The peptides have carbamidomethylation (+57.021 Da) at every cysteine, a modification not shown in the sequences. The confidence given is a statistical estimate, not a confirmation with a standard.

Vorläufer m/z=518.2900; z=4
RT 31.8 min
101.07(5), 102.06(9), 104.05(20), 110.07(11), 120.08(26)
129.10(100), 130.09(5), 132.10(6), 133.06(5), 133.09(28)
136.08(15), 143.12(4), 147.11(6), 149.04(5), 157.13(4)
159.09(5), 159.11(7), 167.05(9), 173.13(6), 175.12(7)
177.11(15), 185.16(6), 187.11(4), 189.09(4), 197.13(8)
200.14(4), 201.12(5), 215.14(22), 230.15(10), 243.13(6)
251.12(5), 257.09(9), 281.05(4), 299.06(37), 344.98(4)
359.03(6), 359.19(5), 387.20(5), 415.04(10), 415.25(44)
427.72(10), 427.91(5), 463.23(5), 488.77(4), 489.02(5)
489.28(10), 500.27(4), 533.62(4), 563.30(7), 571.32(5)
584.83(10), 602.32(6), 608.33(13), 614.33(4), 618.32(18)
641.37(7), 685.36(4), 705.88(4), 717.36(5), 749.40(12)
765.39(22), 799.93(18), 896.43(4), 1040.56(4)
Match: TKELTSELKENFIRFSK
Posterior probability: 0.90
Calculated monoisotopic mass: 2069.1157 Da
Error: +7.3 ppm
Matched intensity: 34%
Measured neutral mass: 2069.131 Da
Residues the ladder does not order: T1-K2, E10-S16
Peak labels:
* 102.06 = immonium E
* 120.08 = immonium F
* 129.10 = y1-H2O
* 130.09 = y1-NH3
* 147.11 = y1
* 230.15 = b2
* 359.19 = b3
* 427.91 = y10+++
* 533.62 = y13+++
* 571.32 = y14+++
* 584.83 = y9++
* 614.33 = y15+++
* 641.37 = y10++
* 705.88 = y11++
* 749.40 = y12++
* 799.93 = y13++
* 1040.56 = y8

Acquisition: Organism: Homo sapiens. The protein sample was treated with trypsin for digestion. Peptide fragmentation: HCD.